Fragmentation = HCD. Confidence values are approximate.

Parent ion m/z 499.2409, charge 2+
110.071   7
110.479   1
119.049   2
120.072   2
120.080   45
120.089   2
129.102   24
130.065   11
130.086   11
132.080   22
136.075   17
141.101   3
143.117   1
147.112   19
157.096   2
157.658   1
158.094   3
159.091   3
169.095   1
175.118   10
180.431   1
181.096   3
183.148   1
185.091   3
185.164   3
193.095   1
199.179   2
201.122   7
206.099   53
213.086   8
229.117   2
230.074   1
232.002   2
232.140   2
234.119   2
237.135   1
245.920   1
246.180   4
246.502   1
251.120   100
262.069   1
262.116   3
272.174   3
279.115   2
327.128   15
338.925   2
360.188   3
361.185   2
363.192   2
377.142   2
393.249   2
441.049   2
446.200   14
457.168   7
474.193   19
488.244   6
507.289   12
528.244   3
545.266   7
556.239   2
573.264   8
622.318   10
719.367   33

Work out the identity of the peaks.
120.080 Imm-F
129.102 y1-18
130.086 y1-17
147.112 y1
185.091 int(PD-28)
213.086 int(PD)
230.074 int(DN)
246.180 y2
251.120 a2
262.116 int(NF)
279.115 b2
327.128 int(PDN)
360.188 y6^2
361.185 int(NFV)
377.142 int(DNF)
393.249 y3
474.193 int(FPDN)
507.289 y4
573.264 int(PDNFV)
622.318 y5
719.367 y6

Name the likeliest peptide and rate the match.
MFPDNFVK
Estimated confidence: secure, 99%

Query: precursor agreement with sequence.
The error is -6.7 ppm relative to the theoretical m/z of 499.2442.

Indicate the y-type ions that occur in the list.
y1, y2, y3, y4, y5 and y6.